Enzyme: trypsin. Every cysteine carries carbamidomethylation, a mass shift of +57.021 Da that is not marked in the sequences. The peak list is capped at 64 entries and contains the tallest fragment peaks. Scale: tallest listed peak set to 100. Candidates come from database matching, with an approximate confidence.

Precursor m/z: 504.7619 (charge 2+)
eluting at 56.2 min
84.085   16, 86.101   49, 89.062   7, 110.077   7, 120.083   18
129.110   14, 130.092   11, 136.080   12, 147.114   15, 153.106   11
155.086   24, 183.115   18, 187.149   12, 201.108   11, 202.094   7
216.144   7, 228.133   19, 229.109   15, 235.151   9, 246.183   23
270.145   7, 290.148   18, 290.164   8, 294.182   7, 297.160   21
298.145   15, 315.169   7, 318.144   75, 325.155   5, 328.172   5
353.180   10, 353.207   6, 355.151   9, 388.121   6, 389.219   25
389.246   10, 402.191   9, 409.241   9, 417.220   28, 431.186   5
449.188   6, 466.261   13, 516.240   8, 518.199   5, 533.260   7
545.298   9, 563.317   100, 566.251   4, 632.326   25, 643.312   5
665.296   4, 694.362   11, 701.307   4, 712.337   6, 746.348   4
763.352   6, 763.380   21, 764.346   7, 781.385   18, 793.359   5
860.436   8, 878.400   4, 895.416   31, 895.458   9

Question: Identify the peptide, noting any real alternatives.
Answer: INSMPGYVK
Conf.: 99%
Runners-up: -

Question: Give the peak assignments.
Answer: 147.114 = y1; 228.133 = b2; 246.183 = y2; 297.160 = b3-H2O; 298.145 = b3-NH3; 315.169 = b3; 318.144 = int. PGY; 409.241 = y3; 449.188 = int. MPGY; 466.261 = y4; 563.317 = y5; 694.362 = y6; 763.352 = b7; 763.380 = y7-H2O; 781.385 = y7; 878.400 = y8-NH3

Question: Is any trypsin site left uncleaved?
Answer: Missed cleavages: none.